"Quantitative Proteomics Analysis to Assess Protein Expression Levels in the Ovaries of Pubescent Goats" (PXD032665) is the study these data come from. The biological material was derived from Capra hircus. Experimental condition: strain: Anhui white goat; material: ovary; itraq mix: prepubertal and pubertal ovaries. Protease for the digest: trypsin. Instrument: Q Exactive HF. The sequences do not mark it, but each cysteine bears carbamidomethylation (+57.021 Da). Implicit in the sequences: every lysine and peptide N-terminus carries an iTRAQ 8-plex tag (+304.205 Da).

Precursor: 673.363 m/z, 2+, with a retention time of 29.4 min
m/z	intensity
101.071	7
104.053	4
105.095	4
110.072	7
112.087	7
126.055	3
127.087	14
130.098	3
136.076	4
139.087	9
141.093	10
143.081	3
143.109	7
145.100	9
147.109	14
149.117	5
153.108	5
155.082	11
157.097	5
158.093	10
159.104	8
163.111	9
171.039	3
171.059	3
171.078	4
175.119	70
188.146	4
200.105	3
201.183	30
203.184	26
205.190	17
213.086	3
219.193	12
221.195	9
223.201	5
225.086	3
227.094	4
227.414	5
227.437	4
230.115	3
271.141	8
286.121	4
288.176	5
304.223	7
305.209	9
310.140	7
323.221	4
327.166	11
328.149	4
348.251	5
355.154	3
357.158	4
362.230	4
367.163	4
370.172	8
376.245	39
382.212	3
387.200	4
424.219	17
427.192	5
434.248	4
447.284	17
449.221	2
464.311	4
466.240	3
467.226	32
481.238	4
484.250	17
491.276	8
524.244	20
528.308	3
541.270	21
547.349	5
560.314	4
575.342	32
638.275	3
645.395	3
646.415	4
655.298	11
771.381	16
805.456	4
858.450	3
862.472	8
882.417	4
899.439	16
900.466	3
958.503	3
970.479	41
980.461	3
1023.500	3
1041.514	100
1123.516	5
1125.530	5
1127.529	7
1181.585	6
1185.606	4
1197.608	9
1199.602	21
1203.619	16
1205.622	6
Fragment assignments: [(101.071, "immonium Q"), (104.053, "immonium M"), (112.087, "immonium R-NH3"), (158.093, "y1-NH3+"), (175.119, "y1+"), (271.141, "y5++"), (286.121, "internal MGP"), (310.140, "internal PPD"), (328.149, "y6-NH3++"), (348.251, "a1+"), (367.163, "internal GPPD"), (370.172, "y3-NH3+"), (376.245, "b1+"), (387.200, "y3+"), (447.284, "b2+"), (466.240, "y4-H2O+"), (467.226, "y4-NH3+"), (484.250, "y4+"), (524.244, "y5-NH3+"), (541.270, "y5+"), (547.349, "a3+"), (575.342, "b3+"), (655.298, "y6-NH3+"), (771.381, "y7+"), (805.456, "b5+"), (862.472, "b6+"), (882.417, "y8-NH3+"), (899.439, "y8+"), (970.479, "y9+")]
Candidate: AAQVMGPPDR - 99%
Modified residues: only the fixed ones; Formula: C50[13C]7H96N17[15N]O17S; Calculated monoisotopic mass: 1344.7127 Da; Matched intensity: 43%; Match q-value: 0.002; Measured neutral mass: 1344.711 Da; Stretches of unproven order: V4-M5, P8-D9